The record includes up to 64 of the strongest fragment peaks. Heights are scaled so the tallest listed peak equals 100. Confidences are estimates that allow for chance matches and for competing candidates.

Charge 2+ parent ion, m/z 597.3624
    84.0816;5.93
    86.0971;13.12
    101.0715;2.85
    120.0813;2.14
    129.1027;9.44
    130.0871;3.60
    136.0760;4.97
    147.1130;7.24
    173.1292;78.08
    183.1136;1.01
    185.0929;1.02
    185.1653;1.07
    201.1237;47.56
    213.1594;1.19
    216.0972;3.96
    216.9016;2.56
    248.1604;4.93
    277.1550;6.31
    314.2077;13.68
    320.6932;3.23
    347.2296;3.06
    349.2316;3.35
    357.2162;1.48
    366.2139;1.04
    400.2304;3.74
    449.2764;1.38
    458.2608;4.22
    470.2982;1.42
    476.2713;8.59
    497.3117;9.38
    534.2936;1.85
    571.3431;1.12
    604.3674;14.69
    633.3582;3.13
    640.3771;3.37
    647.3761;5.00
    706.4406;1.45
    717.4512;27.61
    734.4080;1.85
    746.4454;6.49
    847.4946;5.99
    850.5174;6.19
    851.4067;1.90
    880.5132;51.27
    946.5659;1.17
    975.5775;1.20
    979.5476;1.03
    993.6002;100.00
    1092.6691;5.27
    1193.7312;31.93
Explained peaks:
* 147.1130 = y_1 +K
* 248.1604 = y_2 +T
* 347.2296 = y_3 +V
* 476.2713 = y_4 +E
* 604.3674 = y_5 +K
* 717.4512 = y_6 +L
* 880.5132 = y_7 +Y
* 993.6002 = y_8 +L
* 1092.6691 = y_9 +V
* 201.1237 = b_2 +TV
* 314.2077 = b_3 +L
* 847.4946 = b_7
* 946.5659 = b_8 +V
* 129.1027 = y_1-H2O
* 130.0871 = y_1-NH3
* 458.2608 = y_4-H2O
* 183.1136 = b_2-H2O
* 173.1292 = a_2
* 185.1653 = int VL-CO
* 213.1594 = int VL
* 277.1550 = int LY
* 357.2162 = int KEV
* 470.2982 = int LKEV
* 534.2936 = int YLKE
* 84.0816 = imm K-NH3
* 86.0971 = imm L/I
* 136.0760 = imm Y
Best candidate: TVLYLKEVTK
Assignment confidence: confident, 99%
Calculated monoisotopic mass: 1192.7067 Da
Precursor mass error: +2.9 ppm
Matched intensity: 81%
Backbone bonds with an ion: 9 of 9
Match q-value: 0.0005
Residues the ladder does not order: none

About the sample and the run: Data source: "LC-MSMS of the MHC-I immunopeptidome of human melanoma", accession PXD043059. Sample species: Homo sapiens. Sample details: extract: MHC class I immunoprecipitated peptides. The spectra come from peptides that were not subjected to protease digestion. The instrument was orbitrap.